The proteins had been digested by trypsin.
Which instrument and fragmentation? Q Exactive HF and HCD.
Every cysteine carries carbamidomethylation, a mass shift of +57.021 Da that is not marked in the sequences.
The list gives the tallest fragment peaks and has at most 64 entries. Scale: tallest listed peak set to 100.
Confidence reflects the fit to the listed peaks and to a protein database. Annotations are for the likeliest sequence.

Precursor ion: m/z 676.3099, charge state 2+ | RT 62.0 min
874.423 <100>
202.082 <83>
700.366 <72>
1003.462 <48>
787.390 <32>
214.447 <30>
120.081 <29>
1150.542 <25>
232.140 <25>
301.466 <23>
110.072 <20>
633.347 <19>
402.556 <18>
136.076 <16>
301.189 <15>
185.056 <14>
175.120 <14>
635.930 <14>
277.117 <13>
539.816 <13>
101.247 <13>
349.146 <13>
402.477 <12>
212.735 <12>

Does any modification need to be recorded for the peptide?
No, none to report.

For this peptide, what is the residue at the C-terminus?
That is arginine (R).

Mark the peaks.
| m/z | ion |
|---|---|
| 175.120 | y1 +R |
| 232.140 | y2 +G |
| 700.366 | y6 |
| 787.390 | y7 +S |
| 874.423 | y8 +S |
| 1003.462 | y9 +E |
| 1150.542 | y10 +F |
| 202.082 | b2 +SN |
| 349.146 | b3 +F |
| 185.056 | b2-NH3 |
| 277.117 | int(FE) |
| 120.081 | Imm-F |

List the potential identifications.
* SNFESSPEIEGR - confident

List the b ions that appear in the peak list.
b2 and b3.

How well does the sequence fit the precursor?
theoretical_mz=676.3099; error=+0.1 ppm.